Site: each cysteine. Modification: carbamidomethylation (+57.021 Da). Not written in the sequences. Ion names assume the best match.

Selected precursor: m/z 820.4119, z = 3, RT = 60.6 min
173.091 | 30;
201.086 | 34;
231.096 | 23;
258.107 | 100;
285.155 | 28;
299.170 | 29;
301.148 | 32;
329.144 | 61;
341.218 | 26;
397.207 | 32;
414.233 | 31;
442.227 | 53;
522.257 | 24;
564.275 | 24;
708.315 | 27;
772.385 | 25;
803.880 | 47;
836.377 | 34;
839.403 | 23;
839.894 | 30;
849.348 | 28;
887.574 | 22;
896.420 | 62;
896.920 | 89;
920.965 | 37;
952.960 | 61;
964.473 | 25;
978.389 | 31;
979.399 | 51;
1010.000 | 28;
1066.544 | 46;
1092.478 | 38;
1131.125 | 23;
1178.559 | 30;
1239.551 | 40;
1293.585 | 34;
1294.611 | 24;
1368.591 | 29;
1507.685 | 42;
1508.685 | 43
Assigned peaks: no assignments
Best match: unidentified

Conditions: enzyme=trypsin. Recorded with HCD fragmentation (instrument: Orbitrap Fusion Lumos).